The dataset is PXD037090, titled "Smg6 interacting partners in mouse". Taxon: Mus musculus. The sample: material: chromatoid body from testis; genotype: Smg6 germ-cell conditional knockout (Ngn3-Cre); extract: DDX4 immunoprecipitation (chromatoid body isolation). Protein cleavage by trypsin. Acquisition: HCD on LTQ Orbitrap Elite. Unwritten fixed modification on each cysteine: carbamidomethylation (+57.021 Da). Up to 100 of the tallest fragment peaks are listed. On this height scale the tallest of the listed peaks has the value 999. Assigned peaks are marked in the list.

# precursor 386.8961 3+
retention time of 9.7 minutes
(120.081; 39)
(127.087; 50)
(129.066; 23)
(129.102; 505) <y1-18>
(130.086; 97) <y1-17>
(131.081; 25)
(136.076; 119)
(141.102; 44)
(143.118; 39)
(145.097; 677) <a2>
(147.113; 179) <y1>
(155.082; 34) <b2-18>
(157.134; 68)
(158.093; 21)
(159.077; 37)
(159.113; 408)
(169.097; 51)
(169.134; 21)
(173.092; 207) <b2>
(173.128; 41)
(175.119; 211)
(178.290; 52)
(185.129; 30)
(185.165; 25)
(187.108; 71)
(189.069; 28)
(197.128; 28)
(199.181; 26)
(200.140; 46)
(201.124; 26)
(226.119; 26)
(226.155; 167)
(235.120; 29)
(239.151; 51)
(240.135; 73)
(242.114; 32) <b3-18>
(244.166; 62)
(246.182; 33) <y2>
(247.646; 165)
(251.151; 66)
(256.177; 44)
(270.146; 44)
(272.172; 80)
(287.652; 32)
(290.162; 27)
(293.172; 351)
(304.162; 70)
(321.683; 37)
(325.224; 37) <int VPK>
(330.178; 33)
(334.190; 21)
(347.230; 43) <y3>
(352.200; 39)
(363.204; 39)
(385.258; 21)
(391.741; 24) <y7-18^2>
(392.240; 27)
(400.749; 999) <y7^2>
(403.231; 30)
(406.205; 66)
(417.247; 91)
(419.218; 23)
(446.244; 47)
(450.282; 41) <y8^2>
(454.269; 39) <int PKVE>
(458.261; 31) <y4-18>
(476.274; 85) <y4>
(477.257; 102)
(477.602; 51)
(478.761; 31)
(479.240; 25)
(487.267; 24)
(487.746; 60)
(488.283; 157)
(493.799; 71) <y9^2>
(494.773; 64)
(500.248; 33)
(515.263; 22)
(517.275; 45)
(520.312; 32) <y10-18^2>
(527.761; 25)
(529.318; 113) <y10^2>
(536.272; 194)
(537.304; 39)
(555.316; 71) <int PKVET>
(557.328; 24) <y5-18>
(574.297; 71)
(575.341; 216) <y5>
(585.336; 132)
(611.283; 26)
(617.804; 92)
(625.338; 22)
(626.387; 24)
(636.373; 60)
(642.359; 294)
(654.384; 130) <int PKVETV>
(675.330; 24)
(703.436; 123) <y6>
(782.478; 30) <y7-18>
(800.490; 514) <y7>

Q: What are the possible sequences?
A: TASVPKVETVK
Confidence: 99%

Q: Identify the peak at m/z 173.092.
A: It is b2 at m/z 173.092: the first 2 residues (TA), charge 1+.

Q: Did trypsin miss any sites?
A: missed=1; after K6.

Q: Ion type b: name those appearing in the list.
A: b2.

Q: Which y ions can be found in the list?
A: y1, y2, y3, y4, y5, y6, y7, y8, y9 and y10.